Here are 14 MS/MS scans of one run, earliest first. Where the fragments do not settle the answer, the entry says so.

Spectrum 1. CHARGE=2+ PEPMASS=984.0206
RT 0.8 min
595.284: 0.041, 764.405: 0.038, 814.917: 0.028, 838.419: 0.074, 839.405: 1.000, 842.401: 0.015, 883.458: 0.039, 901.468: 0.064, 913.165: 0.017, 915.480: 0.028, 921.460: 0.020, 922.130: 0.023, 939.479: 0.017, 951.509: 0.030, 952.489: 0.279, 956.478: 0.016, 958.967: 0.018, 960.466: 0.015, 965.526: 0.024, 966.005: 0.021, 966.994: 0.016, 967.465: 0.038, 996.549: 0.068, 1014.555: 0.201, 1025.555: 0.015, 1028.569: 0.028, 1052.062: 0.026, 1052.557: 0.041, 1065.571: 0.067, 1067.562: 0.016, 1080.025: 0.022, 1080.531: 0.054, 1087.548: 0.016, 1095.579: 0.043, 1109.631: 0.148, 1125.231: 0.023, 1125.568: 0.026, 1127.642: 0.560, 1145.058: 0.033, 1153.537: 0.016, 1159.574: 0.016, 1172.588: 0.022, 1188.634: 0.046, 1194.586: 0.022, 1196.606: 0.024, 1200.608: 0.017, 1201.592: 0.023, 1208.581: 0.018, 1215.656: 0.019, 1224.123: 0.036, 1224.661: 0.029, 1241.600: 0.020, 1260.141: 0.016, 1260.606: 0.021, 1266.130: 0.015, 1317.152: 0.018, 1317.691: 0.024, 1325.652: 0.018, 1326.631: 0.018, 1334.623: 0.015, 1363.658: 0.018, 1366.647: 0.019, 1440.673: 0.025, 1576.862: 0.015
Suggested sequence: not identified

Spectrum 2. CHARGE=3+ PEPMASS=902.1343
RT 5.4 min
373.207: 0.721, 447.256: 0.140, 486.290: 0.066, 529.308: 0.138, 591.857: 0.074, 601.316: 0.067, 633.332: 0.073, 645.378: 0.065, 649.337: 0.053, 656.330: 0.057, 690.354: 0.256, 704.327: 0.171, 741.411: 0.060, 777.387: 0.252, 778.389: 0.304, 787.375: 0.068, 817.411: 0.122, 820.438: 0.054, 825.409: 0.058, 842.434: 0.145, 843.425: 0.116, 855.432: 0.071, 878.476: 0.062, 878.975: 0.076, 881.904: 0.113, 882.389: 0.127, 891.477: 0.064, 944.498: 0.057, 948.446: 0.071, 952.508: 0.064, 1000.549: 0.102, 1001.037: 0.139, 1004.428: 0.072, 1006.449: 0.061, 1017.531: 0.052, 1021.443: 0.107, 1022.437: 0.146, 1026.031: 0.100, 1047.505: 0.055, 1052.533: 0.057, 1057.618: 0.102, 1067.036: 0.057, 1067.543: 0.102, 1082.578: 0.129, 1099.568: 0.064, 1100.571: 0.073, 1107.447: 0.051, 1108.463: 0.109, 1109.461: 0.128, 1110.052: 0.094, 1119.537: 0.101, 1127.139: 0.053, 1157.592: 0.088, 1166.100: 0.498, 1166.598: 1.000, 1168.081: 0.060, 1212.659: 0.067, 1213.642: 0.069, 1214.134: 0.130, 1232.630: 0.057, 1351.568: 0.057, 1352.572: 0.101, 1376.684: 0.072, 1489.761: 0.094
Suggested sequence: SALQNAASVSGLLLTTEVMICDIPEK as its M+1 isotope
How sure: 0.90
Lower-ranked matches: none
Chemical formula: C116H199N29O40S2
Interpreted peaks: y3 373.207, y6 704.327, b9 842.434, y7 817.411, b12 13C 1100.571, y8 948.446, y5 601.316, b13 1212.659, y4 486.290, b12 1099.568, b9-NH3 825.409, b7 656.330, y9 1047.505

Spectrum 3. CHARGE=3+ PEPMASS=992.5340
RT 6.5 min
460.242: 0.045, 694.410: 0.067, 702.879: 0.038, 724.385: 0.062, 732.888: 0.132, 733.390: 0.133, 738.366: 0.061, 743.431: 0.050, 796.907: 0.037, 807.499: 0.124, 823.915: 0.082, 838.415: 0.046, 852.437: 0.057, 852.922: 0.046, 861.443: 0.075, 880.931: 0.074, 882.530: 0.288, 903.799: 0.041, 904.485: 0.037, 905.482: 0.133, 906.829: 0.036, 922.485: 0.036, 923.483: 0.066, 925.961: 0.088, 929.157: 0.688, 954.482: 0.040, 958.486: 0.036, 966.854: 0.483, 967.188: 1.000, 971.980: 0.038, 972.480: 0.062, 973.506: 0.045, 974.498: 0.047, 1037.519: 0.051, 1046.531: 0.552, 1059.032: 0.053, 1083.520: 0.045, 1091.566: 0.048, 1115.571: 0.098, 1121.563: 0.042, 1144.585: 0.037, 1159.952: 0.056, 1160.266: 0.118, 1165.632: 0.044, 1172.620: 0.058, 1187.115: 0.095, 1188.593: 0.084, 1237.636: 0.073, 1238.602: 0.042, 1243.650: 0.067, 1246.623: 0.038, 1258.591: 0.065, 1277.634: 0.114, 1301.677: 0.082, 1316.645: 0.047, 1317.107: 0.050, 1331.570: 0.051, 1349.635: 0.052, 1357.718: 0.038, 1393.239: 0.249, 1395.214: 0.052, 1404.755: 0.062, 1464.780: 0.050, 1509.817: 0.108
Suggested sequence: TMAPLVNGVHIMTVGAEEQIPAILDLALG as its M+2 isotope
How sure: 0.90
Lower-ranked matches: none
Chemical formula: C132H221N33O40S2
Interpreted peaks: b20 2+ 1046.531, y9 882.530, b27 2+ 1393.239, b14 2+ 13C 733.390, b14 2+ 732.888, y15 1509.817, b23 2+ 1187.115, b18 2+ 925.961, b17 2+ 861.443, b24 2+ 1243.650, b14-NH3 2+ 724.385, y23-NH3 2+ 1172.620, b17-H2O 2+ 852.437, b20-H2O 2+ 1037.519, b14 1464.780, b17-NH3 2+ 852.922, b22-H2O 2+ 1121.563, b26 2+ 1357.718

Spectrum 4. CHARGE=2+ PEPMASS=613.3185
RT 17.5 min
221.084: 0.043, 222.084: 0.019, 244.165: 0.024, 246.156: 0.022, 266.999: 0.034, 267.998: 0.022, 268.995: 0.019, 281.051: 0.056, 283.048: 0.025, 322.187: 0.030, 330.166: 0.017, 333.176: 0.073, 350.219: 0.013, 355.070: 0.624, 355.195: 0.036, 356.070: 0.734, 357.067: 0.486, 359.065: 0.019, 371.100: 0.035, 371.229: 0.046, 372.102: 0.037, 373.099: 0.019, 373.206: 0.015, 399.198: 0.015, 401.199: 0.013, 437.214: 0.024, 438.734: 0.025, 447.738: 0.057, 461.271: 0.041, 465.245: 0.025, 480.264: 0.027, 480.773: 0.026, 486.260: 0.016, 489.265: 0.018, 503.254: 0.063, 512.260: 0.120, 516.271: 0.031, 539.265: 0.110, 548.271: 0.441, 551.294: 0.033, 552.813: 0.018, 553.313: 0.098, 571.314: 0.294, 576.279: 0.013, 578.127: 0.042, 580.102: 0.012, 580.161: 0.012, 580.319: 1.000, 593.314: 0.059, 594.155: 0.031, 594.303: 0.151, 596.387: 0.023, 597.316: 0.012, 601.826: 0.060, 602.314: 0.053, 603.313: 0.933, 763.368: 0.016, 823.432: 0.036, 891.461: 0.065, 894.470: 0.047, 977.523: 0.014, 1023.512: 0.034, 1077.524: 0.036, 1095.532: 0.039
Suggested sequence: SIEASM[Oxidation]KKGEK as its M+2 isotope
How sure: 0.35
Lower-ranked matches: none
Interpreted peaks: parent-CH4SO 2+ 580.319, parent-H2O 2+ 603.313, y9 2+ 512.260, b10 2+ 539.265, y3 333.176, b8 891.461, y9-H2O 2+ 503.254, y8 2+ 447.738, y8 894.470, y4 461.271, y7 823.432, b10 1077.524, y9 1023.512, y9-CH4SO 2+ 480.264, y8-H2O 2+ 438.734, b3 330.166, b7 763.368, a4 373.206, b4 401.199

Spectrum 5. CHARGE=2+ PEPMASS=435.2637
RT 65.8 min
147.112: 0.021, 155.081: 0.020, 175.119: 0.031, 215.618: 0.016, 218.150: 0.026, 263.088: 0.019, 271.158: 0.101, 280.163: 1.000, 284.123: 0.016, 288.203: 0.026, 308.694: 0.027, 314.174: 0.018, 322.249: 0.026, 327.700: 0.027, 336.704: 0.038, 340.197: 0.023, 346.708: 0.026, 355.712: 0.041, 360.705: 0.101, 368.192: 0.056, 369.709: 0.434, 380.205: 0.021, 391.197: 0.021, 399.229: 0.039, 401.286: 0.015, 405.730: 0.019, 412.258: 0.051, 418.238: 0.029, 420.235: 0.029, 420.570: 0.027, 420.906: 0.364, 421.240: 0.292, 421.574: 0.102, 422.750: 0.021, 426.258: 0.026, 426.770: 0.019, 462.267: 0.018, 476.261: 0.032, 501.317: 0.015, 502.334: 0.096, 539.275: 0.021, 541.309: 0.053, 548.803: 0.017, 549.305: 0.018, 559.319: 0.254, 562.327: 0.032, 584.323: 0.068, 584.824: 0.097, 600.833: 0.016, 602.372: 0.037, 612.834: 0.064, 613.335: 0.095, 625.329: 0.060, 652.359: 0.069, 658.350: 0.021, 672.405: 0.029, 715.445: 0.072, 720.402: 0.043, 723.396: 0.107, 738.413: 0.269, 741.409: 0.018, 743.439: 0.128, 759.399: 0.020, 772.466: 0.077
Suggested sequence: PGGGVTLLR
How sure: 0.85
Lower-ranked matches: none
Chemical formula: C38H68N12O11
Interpreted peaks: y4 502.334, y8 772.466, y7 715.445, b5 368.192, y1 175.119, parent-H2O 2+ 426.258, y2 288.203, a5 340.197, b2 155.081, y3 401.286

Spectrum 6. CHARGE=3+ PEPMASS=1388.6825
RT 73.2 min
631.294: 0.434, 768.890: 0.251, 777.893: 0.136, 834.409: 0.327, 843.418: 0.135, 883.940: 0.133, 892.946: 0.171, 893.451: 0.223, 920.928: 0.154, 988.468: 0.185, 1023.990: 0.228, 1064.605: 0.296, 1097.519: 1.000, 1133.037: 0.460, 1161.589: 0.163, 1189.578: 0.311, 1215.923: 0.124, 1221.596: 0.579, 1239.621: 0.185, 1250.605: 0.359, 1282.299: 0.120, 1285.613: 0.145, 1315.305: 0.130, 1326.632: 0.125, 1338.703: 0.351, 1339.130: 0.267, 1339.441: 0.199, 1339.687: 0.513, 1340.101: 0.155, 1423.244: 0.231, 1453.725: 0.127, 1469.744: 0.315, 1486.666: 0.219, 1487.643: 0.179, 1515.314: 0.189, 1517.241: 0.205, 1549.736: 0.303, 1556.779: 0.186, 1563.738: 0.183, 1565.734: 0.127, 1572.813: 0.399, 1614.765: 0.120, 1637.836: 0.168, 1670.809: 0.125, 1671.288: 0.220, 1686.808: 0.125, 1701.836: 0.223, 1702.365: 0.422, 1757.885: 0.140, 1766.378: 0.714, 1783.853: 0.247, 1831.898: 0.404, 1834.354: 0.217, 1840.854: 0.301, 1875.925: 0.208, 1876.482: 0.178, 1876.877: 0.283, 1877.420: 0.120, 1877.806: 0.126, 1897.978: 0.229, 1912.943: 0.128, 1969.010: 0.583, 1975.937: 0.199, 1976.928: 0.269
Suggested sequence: AIVESPPKLEGSNMTMVLAPANAPTRPAGKDEEEPSEVAE as its M+2 isotope
How sure: 0.90
Lower-ranked matches: none
Chemical formula: C177H289N47O64S2
Interpreted peaks: y21 2+ 1097.519, b34 2+ 1766.378, b19 1969.010, y22 2+ 1133.037, y6 631.294, y35 2+ 1831.898, b31 2+ 1572.813, b26 2+ 1338.703, b16-H2O 2+ 834.409, y23 2+ 1189.578, y30 2+ 1549.736, y17 1840.854, b10 1064.605, b15-H2O 2+ 768.890, b18 1897.978, b17 2+ 13C 893.451, b33 2+ 1701.836, y14 1486.666, b30 2+ 1515.314, b17 2+ 892.946, b23 2+ 1161.589, y17 2+ 920.928, b34-NH3 2+ 1757.885, b15 2+ 777.893, b16 2+ 843.418, b17-H2O 2+ 883.940, b14 1453.725, y32 2+ 1670.809

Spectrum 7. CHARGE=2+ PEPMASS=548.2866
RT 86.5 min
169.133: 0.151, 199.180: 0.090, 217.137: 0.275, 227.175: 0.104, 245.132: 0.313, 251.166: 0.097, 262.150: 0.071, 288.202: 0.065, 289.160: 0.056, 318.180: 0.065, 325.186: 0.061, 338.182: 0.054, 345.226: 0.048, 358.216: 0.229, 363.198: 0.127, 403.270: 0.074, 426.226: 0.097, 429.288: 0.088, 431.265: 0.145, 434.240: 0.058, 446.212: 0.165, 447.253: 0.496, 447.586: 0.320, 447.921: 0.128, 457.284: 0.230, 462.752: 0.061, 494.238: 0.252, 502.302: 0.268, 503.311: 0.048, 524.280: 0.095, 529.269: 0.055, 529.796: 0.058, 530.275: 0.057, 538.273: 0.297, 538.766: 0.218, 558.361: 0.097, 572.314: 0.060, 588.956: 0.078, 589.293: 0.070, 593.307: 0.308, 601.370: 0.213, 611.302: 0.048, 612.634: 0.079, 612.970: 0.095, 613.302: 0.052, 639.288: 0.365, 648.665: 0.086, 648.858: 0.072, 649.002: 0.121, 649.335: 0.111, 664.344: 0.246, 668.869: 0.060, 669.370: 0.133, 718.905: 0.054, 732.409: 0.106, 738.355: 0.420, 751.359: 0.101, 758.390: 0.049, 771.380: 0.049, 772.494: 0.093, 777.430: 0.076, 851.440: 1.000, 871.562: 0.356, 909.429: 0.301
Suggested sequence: ALSAWMTWK as its M+2 isotope
How sure: 0.45
Lower-ranked matches: none
Interpreted peaks: y7 909.429, parent-H2O 2+ 538.273, parent-NH3 2+ 538.766, y7-H2O 2+ 446.212, y5 751.359, b4-H2O 325.186, y3 434.240, b5 13C 530.275, b5 529.269

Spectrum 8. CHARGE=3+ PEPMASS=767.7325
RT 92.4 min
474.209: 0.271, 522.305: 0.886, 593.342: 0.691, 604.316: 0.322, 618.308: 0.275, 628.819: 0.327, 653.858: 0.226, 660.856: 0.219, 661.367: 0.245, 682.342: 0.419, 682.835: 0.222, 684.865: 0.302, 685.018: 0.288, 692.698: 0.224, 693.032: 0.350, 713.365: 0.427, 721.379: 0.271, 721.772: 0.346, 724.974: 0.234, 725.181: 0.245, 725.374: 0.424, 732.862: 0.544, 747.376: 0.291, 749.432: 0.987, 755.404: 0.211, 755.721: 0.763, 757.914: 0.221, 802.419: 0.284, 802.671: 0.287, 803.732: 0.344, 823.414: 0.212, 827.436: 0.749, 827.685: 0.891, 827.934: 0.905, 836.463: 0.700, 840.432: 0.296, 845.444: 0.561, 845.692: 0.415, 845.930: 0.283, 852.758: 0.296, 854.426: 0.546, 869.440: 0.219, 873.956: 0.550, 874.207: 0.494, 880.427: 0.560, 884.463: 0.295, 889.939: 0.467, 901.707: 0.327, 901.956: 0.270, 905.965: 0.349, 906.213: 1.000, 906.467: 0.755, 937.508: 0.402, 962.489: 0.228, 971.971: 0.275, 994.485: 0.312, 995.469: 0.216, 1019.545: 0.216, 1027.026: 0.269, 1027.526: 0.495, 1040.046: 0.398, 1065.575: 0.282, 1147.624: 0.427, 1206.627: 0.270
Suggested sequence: LFDKMDMIGLAQTSGVAYIAR as its M+1 isotope
How sure: 0.90
Lower-ranked matches: none
Chemical formula: C102H166N26O30S2
Interpreted peaks: y7 749.432, y4 522.305, y8 836.463, y5 593.342, b16 2+ 854.426, b13 2+ 732.862, b17 2+ 889.939, b12 2+ 682.342, y9 937.508, b8 994.485, y10 1065.575, b11 2+ 618.308, b18-H2O 2+ 962.489, y13 2+ 653.858

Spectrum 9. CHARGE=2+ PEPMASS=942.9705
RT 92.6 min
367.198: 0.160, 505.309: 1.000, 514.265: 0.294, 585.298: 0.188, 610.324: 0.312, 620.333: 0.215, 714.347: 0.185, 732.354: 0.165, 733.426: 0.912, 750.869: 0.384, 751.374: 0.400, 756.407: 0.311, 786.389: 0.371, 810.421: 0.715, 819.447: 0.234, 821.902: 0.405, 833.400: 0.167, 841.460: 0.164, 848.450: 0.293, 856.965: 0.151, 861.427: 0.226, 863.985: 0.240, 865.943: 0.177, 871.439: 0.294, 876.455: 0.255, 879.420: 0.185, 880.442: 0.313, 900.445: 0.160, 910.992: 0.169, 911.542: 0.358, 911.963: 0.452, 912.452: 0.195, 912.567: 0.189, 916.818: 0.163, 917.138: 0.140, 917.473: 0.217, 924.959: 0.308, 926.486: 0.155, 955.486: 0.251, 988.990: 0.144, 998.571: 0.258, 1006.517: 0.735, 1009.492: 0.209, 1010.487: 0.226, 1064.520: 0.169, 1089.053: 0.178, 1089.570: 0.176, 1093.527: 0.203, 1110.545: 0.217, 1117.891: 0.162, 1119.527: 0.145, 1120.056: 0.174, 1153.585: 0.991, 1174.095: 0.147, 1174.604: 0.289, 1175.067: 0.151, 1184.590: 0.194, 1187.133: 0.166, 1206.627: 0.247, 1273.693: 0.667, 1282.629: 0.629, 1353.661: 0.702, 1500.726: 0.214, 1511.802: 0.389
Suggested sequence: ELAAFAQ[Deamidated]FASDLDKTTR
How sure: 0.99
Lower-ranked matches: none
Chemical formula: C83H129N21O29
Interpreted peaks: y4 505.309, y10 1153.585, y6 733.426, y9 1006.517, y12 1353.661, y11 1282.629, y15 2+ 821.902, y13 2+ 13C 751.374, y13 2+ 750.869, y14 2+ 786.389, b5-H2O 514.265, y7 848.450, b8-H2O 861.427, y8-H2O 917.473, y5 620.333, y13 1500.726, b6-H2O 585.298, b8 879.420, b7-H2O 714.347, b7 732.354, b4-H2O 367.198

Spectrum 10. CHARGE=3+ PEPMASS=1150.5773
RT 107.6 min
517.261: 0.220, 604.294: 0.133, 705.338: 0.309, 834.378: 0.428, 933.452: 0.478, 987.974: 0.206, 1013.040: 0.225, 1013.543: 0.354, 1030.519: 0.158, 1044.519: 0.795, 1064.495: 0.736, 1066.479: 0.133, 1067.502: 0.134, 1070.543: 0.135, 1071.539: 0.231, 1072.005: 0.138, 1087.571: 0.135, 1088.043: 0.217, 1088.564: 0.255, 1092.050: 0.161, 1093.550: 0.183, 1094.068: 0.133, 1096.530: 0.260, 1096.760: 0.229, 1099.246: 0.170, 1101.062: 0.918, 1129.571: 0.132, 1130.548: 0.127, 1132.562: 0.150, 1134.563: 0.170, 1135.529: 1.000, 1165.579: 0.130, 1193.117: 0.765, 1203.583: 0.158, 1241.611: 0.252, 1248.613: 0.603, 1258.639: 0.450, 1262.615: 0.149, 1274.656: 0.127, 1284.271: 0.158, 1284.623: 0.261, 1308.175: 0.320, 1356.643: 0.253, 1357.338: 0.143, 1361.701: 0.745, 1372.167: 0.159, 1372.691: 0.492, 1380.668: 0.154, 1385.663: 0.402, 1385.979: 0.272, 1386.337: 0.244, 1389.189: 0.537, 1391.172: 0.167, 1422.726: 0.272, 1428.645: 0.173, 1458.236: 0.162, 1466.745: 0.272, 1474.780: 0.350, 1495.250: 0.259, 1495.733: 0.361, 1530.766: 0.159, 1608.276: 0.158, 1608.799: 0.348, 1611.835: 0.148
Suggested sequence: ALEETKPFKDDFVSTEHLLLAMVQ[Deamidated]TSGPESK as its M+1 isotope
How sure: 0.90
Lower-ranked matches: none
Chemical formula: C153H242N36O52S
Interpreted peaks: y11 1135.529, b19 2+ 1101.062, b18 2+ 1044.519, b21 2+ 1193.117, y13 1361.701, y10 1064.495, y12 1248.613, y25 2+ 1389.189, b24 2+ 1372.691, y9 933.452, b22 2+ 1258.639, y8 834.378, y14 1474.780, b23 2+ 1308.175, y7 705.338, b26 2+ 1466.745, b27 2+ 1495.250, y5 517.261, y20 2+ 1088.043, b17 2+ 987.974, b26-NH3 2+ 1458.236, b19-H2O 2+ 1092.050, b29 2+ 1608.276, y25-NH3 2+ 1380.668, y15 1611.835, y6 604.294

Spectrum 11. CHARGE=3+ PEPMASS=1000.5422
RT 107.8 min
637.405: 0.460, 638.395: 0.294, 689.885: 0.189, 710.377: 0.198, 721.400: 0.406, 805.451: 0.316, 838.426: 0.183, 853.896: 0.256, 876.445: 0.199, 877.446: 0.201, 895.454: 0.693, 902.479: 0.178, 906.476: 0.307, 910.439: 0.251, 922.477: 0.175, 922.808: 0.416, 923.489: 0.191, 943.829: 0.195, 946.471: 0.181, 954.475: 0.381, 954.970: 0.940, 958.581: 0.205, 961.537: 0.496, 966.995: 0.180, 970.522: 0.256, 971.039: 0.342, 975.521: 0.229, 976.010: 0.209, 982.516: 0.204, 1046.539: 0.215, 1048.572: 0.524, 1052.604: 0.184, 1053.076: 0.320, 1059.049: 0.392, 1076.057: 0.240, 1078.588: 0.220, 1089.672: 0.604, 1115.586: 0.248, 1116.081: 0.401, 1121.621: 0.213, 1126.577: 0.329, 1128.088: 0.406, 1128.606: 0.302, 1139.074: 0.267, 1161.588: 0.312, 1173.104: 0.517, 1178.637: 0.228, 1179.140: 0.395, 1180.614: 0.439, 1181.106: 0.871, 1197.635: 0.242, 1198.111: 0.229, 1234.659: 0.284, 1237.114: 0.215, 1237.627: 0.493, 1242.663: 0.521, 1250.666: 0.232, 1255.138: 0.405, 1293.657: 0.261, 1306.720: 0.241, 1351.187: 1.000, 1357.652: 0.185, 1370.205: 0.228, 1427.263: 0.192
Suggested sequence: GTVEKQTVITLTSFDKELLGQFSSEIK as its M+1 isotope
How sure: 0.90
Lower-ranked matches: none
Chemical formula: C134H220N32O45
Interpreted peaks: y8 895.454, y22 2+ 1242.663, y21 2+ 13C 1179.140, y23 2+ 1306.720, y11 1250.666, y21 2+ 1178.637, b25 2+ 1370.205, y19 2+ 1078.588, y10 1121.621, y8-H2O 877.446, y6 710.377, y12 2+ 689.885, y7 838.426

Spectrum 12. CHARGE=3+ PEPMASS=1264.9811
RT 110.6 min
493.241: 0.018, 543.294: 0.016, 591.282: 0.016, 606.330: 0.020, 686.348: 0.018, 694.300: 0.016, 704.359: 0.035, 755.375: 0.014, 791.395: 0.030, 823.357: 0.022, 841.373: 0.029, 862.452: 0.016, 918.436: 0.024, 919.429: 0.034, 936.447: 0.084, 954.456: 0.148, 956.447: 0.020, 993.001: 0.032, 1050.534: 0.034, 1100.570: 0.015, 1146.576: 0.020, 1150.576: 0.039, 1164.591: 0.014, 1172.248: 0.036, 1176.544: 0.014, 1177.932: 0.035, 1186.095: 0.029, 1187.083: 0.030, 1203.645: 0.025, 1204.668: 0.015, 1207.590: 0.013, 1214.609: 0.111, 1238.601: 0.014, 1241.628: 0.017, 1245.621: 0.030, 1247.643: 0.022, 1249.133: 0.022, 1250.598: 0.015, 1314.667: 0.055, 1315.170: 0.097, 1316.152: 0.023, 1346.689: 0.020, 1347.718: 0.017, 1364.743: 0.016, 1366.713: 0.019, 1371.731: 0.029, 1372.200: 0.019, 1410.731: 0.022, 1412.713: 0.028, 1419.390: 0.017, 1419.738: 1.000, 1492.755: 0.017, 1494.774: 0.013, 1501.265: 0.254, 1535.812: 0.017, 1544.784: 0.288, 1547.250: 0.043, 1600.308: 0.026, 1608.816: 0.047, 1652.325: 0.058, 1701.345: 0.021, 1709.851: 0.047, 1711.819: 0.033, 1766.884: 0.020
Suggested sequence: LFIDSQSYPLLSGATVDYVENLYGSGFAIKNPNAK as its M+1 isotope
How sure: 0.90
Lower-ranked matches: none
Chemical formula: C174H263N41O54
Interpreted peaks: y27 2+ 1419.738, y29 2+ 1544.784, y28 2+ 1501.265, b8 954.456, y23 2+ 1214.609, y25 2+ 13C 1315.170, b8-H2O 936.447, y31 2+ 1652.325, y25 2+ 1314.667, y30 2+ 1608.816, y32 2+ 1709.851, y21 2+ 1150.576, y33 3+ 1177.932, b6 704.359, y19 2+ 1050.534, y18 2+ 993.001, b7 791.395, y22 2+ 1186.095, y30-NH3 2+ 1600.308, y12 1203.645, y27-H2O 2+ 1410.731, y24-H2O 2+ 1249.133, y32-NH3 2+ 1701.345, b10-H2O 1146.576, b12-H2O 1346.689, y13 1366.713, b6-H2O 686.348, b14 1492.755, y5 543.294, b10 1164.591

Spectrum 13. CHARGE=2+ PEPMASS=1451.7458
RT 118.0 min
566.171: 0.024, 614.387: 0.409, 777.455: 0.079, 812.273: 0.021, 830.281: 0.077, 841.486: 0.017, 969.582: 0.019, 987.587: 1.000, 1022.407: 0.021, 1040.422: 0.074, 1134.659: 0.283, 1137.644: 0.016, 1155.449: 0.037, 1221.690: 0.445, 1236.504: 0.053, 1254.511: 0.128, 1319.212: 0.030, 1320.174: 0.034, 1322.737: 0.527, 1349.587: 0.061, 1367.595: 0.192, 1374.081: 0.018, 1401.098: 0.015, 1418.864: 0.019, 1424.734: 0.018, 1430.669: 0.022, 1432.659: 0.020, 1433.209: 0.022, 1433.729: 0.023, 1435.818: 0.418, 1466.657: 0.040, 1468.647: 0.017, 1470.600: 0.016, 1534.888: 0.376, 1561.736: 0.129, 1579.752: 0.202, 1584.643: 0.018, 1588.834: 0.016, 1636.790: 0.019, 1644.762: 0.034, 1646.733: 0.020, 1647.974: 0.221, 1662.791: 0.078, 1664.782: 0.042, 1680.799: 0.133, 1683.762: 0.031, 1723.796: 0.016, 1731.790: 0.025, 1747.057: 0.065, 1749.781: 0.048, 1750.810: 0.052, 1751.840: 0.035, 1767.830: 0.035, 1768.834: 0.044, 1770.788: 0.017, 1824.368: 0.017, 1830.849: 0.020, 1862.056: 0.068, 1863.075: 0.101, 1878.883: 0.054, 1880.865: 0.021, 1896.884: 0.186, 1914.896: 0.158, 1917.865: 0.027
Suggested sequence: TYYDDGDPIDVIVLTSFPLYPGTIVK as its M+1 isotope
How sure: 0.99
Lower-ranked matches: none
Chemical formula: C137H205N27O42
Interpreted peaks: y9 987.587, y12 1322.737, y11 1221.690, y13 1435.818, y6 614.387, y14 1534.888, y10 1134.659, y15 1647.974, b14 1579.752, b12 1367.595, b17-H2O 1896.884, b17 1914.896, b15 1680.799, b14-H2O 1561.736, b11 1254.511, y7 777.455, b15-H2O 1662.791, b7 830.281, b9 1040.422, y17 1862.056, y16 1747.057, b12-H2O 1349.587, b11-H2O 1236.504, b16 13C 1768.834, b13 1466.657, b10 1155.449, b16 1767.830, b9-H2O 1022.407, b7-H2O 812.273, y9-H2O 969.582

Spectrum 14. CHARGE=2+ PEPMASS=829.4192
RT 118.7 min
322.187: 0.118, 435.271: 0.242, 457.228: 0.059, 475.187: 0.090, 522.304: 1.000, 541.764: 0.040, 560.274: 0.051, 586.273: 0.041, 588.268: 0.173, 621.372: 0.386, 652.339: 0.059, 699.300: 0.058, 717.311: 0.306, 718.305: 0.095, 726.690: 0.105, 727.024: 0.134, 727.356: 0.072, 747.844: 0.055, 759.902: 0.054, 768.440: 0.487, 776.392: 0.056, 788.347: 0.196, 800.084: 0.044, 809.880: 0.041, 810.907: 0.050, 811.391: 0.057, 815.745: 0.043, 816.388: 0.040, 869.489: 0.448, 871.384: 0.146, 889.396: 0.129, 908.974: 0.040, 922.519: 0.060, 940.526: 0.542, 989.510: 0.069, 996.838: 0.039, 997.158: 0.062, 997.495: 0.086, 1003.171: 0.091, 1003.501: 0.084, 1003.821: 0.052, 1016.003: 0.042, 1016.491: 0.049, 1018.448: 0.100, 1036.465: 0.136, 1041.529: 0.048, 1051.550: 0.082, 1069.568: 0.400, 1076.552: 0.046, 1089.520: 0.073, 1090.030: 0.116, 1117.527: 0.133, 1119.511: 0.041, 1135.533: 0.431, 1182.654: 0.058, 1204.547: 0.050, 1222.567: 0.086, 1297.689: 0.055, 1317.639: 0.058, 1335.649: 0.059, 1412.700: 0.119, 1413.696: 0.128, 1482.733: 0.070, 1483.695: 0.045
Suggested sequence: IMDDLEATFVSLFR as its M+1 isotope
How sure: 0.99
Lower-ranked matches: none
Chemical formula: C75H117N17O23S
Interpreted peaks: y4 522.304, y8 940.526, y6 768.440, y7 869.489, b10 1135.533, y9 1069.568, y5 621.372, b6 717.311, y3 435.271, b7 788.347, b5 588.268, b8-H2O 871.384, b9 1036.465, b10-H2O 1117.527, b8 889.396, y12 13C 1413.696, y12 1412.700, y2 322.187, b9-H2O 1018.448, b4 475.187, b11 1222.567, y9-H2O 1051.550, y8-H2O 922.519, b12 1335.649, b6-H2O 699.300, y10 1182.654, b12-H2O 1317.639, y11 1297.689, a5 560.274, b11-H2O 1204.547

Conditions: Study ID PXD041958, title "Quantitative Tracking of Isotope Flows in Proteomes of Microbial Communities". The study develops a proteomic stable isotope probing method that identifies and quantifies 15N incorporation into thousands of proteins from microbial community samples. It was validated with acid mine drainage biofilm standards of known 15N enrichment and then used to follow 15N flow from established into regrowing biofilms over time. These runs are repeat injections of one dynamic SIP sample at the first time point. Sample details: organism: acid mine drainage microbial community; material: biofilm; time: time point 0; setting: laboratory bioreactor, 40 °C, aerobic. The digesting enzyme was trypsin. Fragmentation by CID; spectra measured on LTQ Orbitrap Velos.